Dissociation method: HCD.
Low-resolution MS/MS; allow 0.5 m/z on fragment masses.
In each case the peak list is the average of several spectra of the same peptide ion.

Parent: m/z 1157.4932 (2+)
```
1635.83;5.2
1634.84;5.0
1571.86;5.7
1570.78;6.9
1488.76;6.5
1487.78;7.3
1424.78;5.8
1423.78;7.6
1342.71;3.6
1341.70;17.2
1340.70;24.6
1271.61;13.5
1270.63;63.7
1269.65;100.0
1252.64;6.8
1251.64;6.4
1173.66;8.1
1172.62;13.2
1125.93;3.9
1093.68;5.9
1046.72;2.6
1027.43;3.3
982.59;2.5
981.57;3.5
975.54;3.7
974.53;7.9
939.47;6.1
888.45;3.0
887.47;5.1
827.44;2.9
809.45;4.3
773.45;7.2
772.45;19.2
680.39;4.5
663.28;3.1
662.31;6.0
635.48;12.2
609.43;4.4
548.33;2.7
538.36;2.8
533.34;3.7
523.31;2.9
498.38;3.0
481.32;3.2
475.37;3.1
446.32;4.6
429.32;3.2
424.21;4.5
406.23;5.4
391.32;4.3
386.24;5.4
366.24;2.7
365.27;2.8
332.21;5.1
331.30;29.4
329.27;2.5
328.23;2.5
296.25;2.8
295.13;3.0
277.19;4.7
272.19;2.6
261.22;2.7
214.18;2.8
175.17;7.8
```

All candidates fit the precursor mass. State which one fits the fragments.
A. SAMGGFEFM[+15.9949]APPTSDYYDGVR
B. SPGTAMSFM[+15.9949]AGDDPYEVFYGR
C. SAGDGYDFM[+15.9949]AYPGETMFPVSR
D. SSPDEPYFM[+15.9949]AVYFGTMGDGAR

A, SAMGGFEFM[+15.9949]APPTSDYYDGVR. Compare the matched b and y ions: 15 for A, 1 for B, 2 for C and 4 for D.

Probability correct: 99%
Ion assignments: y1 175.17; y3 331.30; y4 446.32; y5 609.43; y6 772.45; y7 887.47; y10 1172.62; y11 1269.65; y11 2+ 635.48; y13 1487.78; y14 1634.84; b7 680.39; b8 827.44; y4-NH3 429.32; y11-H2O 1251.64; y11-NH3 1252.64; b3-H2O 272.19; b5-H2O 386.24; b6-H2O 533.34; b7-H2O 662.31; b8-H2O 809.45; b10-H2O 1027.43; a6 523.31; y12 or b13 1340.70; b7-H2O 13C 663.28; y6 13C 773.45; y7 13C 888.45; y10 13C 1173.66; y11 13C 1270.63; y13 13C 1488.76; y14 13C 1635.83